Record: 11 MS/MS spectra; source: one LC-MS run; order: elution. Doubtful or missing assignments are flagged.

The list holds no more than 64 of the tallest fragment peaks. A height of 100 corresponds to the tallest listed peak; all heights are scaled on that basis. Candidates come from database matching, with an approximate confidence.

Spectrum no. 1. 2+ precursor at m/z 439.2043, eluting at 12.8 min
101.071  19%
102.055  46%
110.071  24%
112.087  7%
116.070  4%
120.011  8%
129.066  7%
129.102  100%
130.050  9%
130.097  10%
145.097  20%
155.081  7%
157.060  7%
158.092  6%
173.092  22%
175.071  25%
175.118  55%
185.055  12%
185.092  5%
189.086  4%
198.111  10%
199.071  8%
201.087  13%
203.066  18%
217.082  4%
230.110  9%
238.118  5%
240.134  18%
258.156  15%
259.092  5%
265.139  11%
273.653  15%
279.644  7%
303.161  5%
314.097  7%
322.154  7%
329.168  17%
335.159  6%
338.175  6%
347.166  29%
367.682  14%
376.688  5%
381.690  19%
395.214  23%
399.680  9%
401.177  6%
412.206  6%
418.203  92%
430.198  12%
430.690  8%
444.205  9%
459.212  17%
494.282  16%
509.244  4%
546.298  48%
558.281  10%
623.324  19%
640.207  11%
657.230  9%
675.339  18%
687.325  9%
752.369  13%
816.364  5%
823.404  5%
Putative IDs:
* DSEKAGDR [0.99]
Modified residues: none; Formula: C33H56N12O16; Monoisotopic mass: 876.3937 Da; Error: +0.4 ppm; Bonds covered: 6 of 7; Source protein: 26S proteasome regulatory subunit 6A (PSMC3, P17980); Residues: 297-304; Measured neutral mass: 876.394 Da
Interpreted peaks: 175.118 y1, 347.166 y3, 418.203 y4, 546.298 y5, 273.653 y5 2+, 675.339 y6, 338.175 y6 2+, 381.690 y7 2+, 203.066 b2, 158.092 y1-NH3, 401.177 y4-NH3, 265.139 y5-NH3 2+, 329.168 y6-H2O 2+, 185.055 b2-H2O, 314.097 b3-H2O, 175.071 a2, 430.198 parent-H2O 2+, 430.690 parent-NH3 2+, 101.071 int(AG-CO), 129.066 int(AG), 189.086 int(SE-CO), 199.071 int(SE-H2O), 217.082 int(SE), 102.055 Imm-E, 112.087 Imm-R-NH3

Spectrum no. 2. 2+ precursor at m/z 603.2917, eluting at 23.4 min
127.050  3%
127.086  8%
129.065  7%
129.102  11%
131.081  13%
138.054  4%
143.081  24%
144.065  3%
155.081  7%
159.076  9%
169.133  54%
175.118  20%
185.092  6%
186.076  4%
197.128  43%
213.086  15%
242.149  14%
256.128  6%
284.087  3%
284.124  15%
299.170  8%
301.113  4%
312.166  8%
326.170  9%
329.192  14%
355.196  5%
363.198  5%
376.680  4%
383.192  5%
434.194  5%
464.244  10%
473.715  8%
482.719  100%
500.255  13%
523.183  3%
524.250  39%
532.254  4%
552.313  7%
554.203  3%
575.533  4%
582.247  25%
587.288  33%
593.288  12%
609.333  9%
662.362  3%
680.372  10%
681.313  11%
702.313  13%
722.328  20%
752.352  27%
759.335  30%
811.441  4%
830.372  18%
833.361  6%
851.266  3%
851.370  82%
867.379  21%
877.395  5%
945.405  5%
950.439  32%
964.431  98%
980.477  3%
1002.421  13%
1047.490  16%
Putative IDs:
* AAVPDAVGKC[+119.0041]R [0.90]
Modified residues: cysteinylation on C10; Formula: C48H84N16O16S2; Monoisotopic mass: 1204.5693 Da; Error: -0.3 ppm; Bonds covered: 7 of 10; Measured neutral mass: 1204.569 Da
Interpreted peaks: 175.118 y1, 582.247 y4, 681.313 y5, 752.352 y6, 376.680 y6 2+, 867.379 y7, 434.194 y7 2+, 964.431 y8, 482.719 y8 2+, 532.254 y9 2+, 143.081 b2, 242.149 b3, 473.715 y8-H2O 2+, 284.124 int(PDA), 383.192 int(AVPD)

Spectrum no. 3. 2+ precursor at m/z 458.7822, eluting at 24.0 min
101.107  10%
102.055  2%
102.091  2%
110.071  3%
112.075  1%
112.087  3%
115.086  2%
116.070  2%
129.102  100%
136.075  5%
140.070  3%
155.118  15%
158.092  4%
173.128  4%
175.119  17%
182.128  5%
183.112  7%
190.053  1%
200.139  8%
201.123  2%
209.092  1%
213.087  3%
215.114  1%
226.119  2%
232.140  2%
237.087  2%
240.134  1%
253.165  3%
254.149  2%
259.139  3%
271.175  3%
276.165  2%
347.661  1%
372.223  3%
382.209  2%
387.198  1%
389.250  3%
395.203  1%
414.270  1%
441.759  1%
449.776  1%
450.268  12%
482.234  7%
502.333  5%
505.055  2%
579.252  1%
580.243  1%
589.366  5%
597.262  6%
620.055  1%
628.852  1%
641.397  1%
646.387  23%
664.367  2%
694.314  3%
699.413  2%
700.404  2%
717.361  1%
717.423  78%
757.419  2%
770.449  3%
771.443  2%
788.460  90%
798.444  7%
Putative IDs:
* KATVIQTR [0.95]
Modified residues: none; Formula: C39H73N13O12; Monoisotopic mass: 915.5502 Da; Error: -0.3 ppm; Bonds covered: 4 of 7; Source protein: Myosin heavy chain V (MyoV, Q9U487); Residues: 854-861; Measured neutral mass: 915.550 Da
Interpreted peaks: 175.119 y1, 276.165 y2, 717.423 y6, 788.460 y7, 200.139 b2, 641.397 b6, 158.092 y1-NH3, 259.139 y2-NH3, 387.198 y3-NH3, 699.413 y6-H2O, 700.404 y6-NH3, 770.449 y7-H2O, 182.128 b2-H2O, 183.112 b2-NH3, 101.107 a1, 449.776 parent-H2O 2+, 450.268 parent-NH3 2+, 173.128 int(TV-CO), 201.123 int(TV), 112.087 Imm-R-NH3

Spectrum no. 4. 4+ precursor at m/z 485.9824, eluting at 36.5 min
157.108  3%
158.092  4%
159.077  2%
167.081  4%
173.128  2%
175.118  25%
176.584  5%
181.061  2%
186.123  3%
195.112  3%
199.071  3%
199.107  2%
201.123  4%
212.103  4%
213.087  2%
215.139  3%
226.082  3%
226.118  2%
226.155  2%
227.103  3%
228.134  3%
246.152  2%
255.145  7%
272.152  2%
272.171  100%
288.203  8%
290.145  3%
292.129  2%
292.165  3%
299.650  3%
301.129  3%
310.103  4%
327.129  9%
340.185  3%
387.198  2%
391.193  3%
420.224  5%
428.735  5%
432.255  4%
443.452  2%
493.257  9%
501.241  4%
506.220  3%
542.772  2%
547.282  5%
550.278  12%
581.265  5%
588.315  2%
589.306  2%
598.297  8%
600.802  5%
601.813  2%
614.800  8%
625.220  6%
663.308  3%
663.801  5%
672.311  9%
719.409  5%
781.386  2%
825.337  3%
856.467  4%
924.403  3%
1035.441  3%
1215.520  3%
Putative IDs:
* KYQVSIHENEDPNDPR [0.99]
Modified residues: none; Formula: C82H125N25O30; Monoisotopic mass: 1939.9024 Da; Error: -1.0 ppm; Bonds covered: 12 of 15; Source protein: Sodium/potassium-transporting ATPase subunit alpha (A4LAB2); Residues: 492-507; Measured neutral mass: 1939.900 Da
Interpreted peaks: 175.118 y1, 272.171 y2, 387.198 y3, 501.241 y4, 598.297 y5, 299.650 y5 2+, 292.165 b2, 420.224 b3, 719.409 b6, 856.467 b7, 428.735 b7 2+, 493.257 b8 2+, 550.278 b9 2+, 614.800 b10 2+, 672.311 b11 2+, 157.108 y1-H2O, 158.092 y1-NH3, 255.145 y2-NH3, 581.265 y5-NH3, 825.337 y7-NH3, 588.315 b5-H2O, 663.308 b11-H2O 2+, 663.801 b11-NH3 2+, 173.128 int(SI-CO), 201.123 int(SI), 212.103 int(PN), 213.087 int(DP), 228.134 int(QV), 292.129 int(YQ), 327.129 int(DPN)

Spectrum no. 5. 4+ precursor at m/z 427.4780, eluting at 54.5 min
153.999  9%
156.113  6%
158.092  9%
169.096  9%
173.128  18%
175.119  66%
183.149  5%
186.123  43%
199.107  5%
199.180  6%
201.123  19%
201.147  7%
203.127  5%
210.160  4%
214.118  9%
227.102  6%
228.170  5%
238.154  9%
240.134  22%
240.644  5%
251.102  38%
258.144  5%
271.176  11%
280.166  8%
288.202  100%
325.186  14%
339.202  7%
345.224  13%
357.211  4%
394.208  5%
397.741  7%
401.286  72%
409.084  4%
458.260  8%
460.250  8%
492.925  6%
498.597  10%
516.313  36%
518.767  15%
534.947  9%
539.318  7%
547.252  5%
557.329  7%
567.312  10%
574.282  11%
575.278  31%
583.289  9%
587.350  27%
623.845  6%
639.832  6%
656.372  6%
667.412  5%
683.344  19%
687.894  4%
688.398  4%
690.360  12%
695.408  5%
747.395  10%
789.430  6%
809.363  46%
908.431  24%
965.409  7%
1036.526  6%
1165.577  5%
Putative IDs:
* NVKSLEKVC[+119.0041]ADLIR [0.90]
Modified residues: cysteinylation on C9; Formula: C71H127N21O23S2; Monoisotopic mass: 1705.8855 Da; Error: -1.5 ppm; Bonds covered: 12 of 13; Source protein: Small ribosomal subunit protein uS10 (RPS20, P60866); Residues: 28-41; Measured neutral mass: 1705.883 Da
Interpreted peaks: 175.119 y1, 288.202 y2, 401.286 y3, 201.147 y3 2+, 516.313 y4, 587.350 y5, 809.363 y6, 908.431 y7, 1036.526 y8, 518.767 y8 2+, 1165.577 y9, 583.289 y9 2+, 639.832 y10 2+, 683.344 y11 2+, 747.395 y12 2+, 498.597 y12 3+, 214.118 b2, 158.092 y1-NH3, 271.176 y2-NH3, 574.282 y9-H2O 2+, 325.186 b3-NH3, 186.123 a2, 173.128 int(SL-CO), 201.123 int(SL), 228.170 int(VK), 240.134 int(EK-H2O), 258.144 int(EK), 339.202 int(EKV-H2O), 357.211 int(EKV), 409.084 int(C[+119.0041]AD), 458.260 int(KSLE)

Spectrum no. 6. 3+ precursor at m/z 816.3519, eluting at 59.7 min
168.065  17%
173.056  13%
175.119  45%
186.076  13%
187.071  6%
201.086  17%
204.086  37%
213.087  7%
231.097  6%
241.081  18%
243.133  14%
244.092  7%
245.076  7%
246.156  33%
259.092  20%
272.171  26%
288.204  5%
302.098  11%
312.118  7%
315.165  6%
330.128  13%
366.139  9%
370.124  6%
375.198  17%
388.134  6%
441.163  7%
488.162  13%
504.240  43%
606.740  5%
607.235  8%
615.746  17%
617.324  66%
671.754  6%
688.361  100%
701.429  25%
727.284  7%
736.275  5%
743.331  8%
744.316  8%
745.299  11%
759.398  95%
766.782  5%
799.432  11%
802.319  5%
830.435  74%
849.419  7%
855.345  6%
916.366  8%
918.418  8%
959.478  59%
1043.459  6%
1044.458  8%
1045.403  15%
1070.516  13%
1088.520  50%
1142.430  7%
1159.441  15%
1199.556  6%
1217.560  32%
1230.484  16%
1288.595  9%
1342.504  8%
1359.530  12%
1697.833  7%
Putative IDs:
* GDEGEKEGNENAEEEAAAIEEAR [0.99]
Modified residues: none; Formula: C96H151N29O46; Monoisotopic mass: 2446.0368 Da; Error: -1.2 ppm; Bonds covered: 19 of 22; Source protein: Complexin (cpx, Q95PA1); Residues: 22-44; Measured neutral mass: 2446.034 Da
Interpreted peaks: 175.119 y1, 246.156 y2, 375.198 y3, 504.240 y4, 617.324 y5, 688.361 y6, 759.398 y7, 830.435 y8, 959.478 y9, 1088.520 y10, 1217.560 y11, 1288.595 y12, 173.056 b2, 302.098 b3, 488.162 b5, 745.299 b7, 802.319 b8, 916.366 b9, 1045.403 b10, 1159.441 b11, 1230.484 b12, 615.746 b12 2+, 1359.530 b13, 1070.516 y10-H2O, 1199.556 y11-H2O, 727.284 b7-H2O, 1142.430 b11-NH3, 606.740 b12-H2O 2+, 607.235 b12-NH3 2+, 1342.504 b13-NH3, 671.754 b13-NH3 2+, 736.275 b14-NH3 2+, 187.071 int(EG), 201.086 int(AE), 231.097 int(EE-CO), 241.081 int(EE-H2O), 243.133 int(IE), 244.092 int(NE), 245.076 int(DE), 259.092 int(EE), 312.118 int(AEE-H2O), 315.165 int(GEK), 330.128 int(AEE), 370.124 int(EEE-H2O), 388.134 int(EEE)

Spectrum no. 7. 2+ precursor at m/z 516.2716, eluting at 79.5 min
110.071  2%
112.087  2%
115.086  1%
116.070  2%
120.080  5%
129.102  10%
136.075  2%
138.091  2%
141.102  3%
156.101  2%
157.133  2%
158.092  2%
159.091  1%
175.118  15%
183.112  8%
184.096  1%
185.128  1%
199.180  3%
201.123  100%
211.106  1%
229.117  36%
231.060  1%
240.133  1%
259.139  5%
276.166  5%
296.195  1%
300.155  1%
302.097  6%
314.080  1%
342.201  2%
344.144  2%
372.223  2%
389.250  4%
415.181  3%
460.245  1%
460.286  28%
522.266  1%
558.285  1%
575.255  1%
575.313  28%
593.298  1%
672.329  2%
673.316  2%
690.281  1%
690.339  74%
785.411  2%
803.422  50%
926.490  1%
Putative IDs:
* DLIDDALTR [0.99]
Modified residues: none; Formula: C43H74N12O17; Monoisotopic mass: 1030.5295 Da; Error: -0.8 ppm; Bonds covered: 7 of 8; Source protein: Vesicle-fusing ATPase (nsf, O46136); Residues: 234-242; Measured neutral mass: 1030.529 Da
Interpreted peaks: 175.118 y1, 276.166 y2, 389.250 y3, 460.286 y4, 575.313 y5, 690.339 y6, 803.422 y7, 229.117 b2, 342.201 b3, 158.092 y1-NH3, 259.139 y2-NH3, 372.223 y3-NH3, 558.285 y5-NH3, 672.329 y6-H2O, 673.316 y6-NH3, 785.411 y7-H2O, 211.106 b2-H2O, 201.123 a2, 157.133 int(AL-CO), 185.128 int(AL), 231.060 int(DD), 300.155 int(DAL), 302.097 int(DDA), 344.144 int(IDD), 415.181 int(IDDA), 112.087 Imm-R-NH3

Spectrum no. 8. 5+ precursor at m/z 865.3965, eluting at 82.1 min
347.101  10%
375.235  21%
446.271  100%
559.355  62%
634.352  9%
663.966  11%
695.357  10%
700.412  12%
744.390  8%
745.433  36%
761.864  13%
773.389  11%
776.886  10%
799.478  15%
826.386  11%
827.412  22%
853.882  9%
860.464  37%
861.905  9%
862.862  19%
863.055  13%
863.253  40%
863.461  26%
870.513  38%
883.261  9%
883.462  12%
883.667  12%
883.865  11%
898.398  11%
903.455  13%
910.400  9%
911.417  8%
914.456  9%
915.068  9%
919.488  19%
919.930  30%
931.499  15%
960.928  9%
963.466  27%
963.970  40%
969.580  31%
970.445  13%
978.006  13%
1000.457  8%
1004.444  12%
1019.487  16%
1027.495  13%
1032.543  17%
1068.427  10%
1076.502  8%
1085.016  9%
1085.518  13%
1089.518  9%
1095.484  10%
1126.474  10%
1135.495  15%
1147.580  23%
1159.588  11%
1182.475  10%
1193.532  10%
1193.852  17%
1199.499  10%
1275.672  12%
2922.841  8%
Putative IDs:
* MTVAHM[+15.9949]W[+31.9898]YGGKIVEADTSEDQSNATYNKDTADWIALSR [0.55]
* M[+31.9898]TVAHM[+15.9949]WYGGKIVEADTSEDQSNATYNKDTADWIALSR [0.15]
* M[+15.9949]TVAHMW[+31.9898]YGGKIVEADTSEDQSNATYNKDTADWIALSR [0.10]
The site of the modification is ambiguous.
Source protein: Sodium/potassium-transporting ATPase subunit alpha (A4LAB2); Residues: 391-428; Measured neutral mass: 4321.946 Da
Interpreted peaks (top candidate): 375.235 y3, 446.271 y4, 559.355 y5, 745.433 y6, 860.464 y7, 931.499 y8, 1032.543 y9, 1147.580 y10, 1275.672 y11, 695.357 y12 2+, 776.886 y13 2+, 827.412 y14 2+, 963.466 y17 2+, 1027.495 y18 2+, 1085.016 y19 2+, 1068.427 b8, 1182.475 b10, 761.864 b13 2+, 826.386 b14 2+, 861.905 b15 2+, 1135.495 b20 2+, 1199.499 b21 2+, 1193.532 b32 3+, 914.456 y8-NH3, 1076.502 y19-NH3 2+, 910.400 b16-H2O 2+, 960.928 b17-H2O 2+, 1004.444 b18-H2O 2+, 1126.474 b20-H2O 2+, 963.970 y17 2+ 13C, 1085.518 y19 2+ 13C

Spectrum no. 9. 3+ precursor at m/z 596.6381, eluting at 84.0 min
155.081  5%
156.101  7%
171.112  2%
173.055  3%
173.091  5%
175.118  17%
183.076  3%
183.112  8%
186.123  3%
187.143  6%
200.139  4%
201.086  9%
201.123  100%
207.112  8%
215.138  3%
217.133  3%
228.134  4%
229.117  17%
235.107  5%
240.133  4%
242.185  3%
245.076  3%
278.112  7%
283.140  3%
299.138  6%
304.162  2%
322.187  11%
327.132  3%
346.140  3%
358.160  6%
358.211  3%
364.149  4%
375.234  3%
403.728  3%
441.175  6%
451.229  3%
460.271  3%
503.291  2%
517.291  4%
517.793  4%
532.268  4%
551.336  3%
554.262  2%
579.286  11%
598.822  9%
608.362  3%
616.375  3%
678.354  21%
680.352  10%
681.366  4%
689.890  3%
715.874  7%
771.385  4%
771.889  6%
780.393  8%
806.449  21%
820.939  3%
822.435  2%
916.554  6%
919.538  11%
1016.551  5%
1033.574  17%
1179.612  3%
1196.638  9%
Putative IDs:
* DIEAYYNLKVQEFR [0.99]
Modified residues: none; Formula: C82H122N20O25; Monoisotopic mass: 1786.8890 Da; Error: +1.9 ppm; Bonds covered: 12 of 13; Measured neutral mass: 1786.892 Da
Interpreted peaks: 175.118 y1, 322.187 y2, 451.229 y3, 579.286 y4, 678.354 y5, 806.449 y6, 403.728 y6 2+, 919.538 y7, 460.271 y7 2+, 1033.574 y8, 517.291 y8 2+, 1196.638 y9, 598.822 y9 2+, 680.352 y10 2+, 715.874 y11 2+, 780.393 y12 2+, 229.117 b2, 358.160 b3, 1016.551 y8-NH3, 1179.612 y9-NH3, 771.385 y12-H2O 2+, 201.123 a2, 173.091 int(EA-CO), 183.076 int(EA-H2O), 200.139 int(NL-CO), 201.086 int(EA), 207.112 int(AY-CO), 228.134 int(NL), 235.107 int(AY), 242.185 int(LK), 278.112 int(YN), 299.138 int(YY-CO), 327.132 int(YY), 346.140 int(EAY-H2O), 364.149 int(EAY), 441.175 int(YYN), 554.262 int(YYNL), 517.793 y8 2+ 13C, 771.889 y12-H2O 2+ 13C

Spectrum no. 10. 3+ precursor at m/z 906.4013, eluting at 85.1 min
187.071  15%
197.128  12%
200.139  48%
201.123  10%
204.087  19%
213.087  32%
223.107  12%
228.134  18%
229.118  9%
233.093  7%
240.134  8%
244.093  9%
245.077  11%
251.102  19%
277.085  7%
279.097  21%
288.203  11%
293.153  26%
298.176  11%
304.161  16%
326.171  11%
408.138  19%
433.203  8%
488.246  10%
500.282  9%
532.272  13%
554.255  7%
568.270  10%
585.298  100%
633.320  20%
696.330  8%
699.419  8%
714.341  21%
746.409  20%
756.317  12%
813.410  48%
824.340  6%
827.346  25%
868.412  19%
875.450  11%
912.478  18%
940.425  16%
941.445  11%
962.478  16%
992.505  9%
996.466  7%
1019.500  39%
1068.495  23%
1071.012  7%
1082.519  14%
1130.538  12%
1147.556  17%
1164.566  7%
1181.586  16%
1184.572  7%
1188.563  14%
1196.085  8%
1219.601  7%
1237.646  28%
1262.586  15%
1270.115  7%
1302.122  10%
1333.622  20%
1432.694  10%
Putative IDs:
* DESEEKEHLMT[+79.9663]APDIVVEPPSER [0.50]
* DES[+79.9663]EEKEHLMTAPDIVVEPPSER [0.35]
The site of the modification is ambiguous.
Source protein: Anion exchange protein (Q8I8G6); Residues: 1171-1193; Measured neutral mass: 2716.182 Da
Interpreted peaks (top candidate): 304.161 y2, 488.246 y4, 585.298 y5, 293.153 y5 2+, 714.341 y6, 813.410 y7, 912.478 y8, 1237.646 y11, 245.077 b2, 568.270 y5-NH3, 696.330 y6-H2O, 326.171 int(PDI)

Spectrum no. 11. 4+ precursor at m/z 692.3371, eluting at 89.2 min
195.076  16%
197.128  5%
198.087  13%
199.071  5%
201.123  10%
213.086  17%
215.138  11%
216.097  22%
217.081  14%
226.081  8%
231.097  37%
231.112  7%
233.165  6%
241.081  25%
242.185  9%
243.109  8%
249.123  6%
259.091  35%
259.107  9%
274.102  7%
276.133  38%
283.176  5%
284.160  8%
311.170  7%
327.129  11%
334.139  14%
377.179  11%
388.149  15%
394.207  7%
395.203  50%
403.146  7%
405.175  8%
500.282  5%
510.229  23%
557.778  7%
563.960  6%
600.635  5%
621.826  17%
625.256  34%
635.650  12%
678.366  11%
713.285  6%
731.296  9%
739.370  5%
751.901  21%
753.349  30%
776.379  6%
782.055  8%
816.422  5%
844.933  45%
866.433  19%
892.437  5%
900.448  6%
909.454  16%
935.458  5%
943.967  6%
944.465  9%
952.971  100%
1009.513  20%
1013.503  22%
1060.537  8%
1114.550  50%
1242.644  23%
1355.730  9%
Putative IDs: unknown
Measured neutral mass: 2765.319 Da

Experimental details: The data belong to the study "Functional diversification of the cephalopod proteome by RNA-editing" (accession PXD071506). Species listed for the study: Homo sapiens and Doryteuthis pealeii. Multi-protease digestion for abundance proteomics, phosphopeptide enrichment, and solvent-shift protein stability assays; LC-MS/MS on an Orbitrap Exploris 480. The protease used was trypsin. The instrument was Orbitrap Exploris 480, and the fragmentation method was HCD.